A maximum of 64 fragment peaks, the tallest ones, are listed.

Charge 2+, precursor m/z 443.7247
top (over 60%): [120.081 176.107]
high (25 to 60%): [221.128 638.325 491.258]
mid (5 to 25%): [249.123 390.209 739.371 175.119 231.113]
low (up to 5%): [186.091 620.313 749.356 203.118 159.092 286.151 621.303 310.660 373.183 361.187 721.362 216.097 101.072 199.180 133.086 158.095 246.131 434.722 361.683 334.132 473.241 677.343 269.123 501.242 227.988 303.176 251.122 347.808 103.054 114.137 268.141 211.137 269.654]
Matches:
1. FTFTSQR 99%
Mods: none | Chemical formula: C40H59N11O12 | Monoisotopic mass: 885.4345 Da | Mass error: +0.4 ppm | Intensity explained: 77% | Backbone bonds with an ion: 6 of 6
Annotated peaks:
* 175.119 = y1+
* 303.176 = y2+
* 390.209 = y3+
* 491.258 = y4+
* 246.131 = y4++
* 638.325 = y5+
* 739.371 = y6+
* 249.123 = b2+
* 158.095 = y1-NH3+
* 286.151 = y2-NH3+
* 373.183 = y3-NH3+
* 473.241 = y4-H2O+
* 620.313 = y5-H2O+
* 621.303 = y5-NH3+
* 310.660 = y5-H2O++
* 721.362 = y6-H2O+
* 361.187 = y6-H2O++
* 231.113 = b2-H2O+
* 221.128 = a2+
* 434.722 = prec-H2O++
* 216.097 = int. SQ
* 101.072 = Imm-Q
* 120.081 = Imm-F

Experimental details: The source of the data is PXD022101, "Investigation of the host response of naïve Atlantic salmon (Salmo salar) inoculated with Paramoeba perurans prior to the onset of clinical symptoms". Sampled organism(s): Salmo salar. The sample: material: blood serum. Digestion: trypsin. The peptide ions were fragmented by HCD; the mass spectrometer was Q Exactive.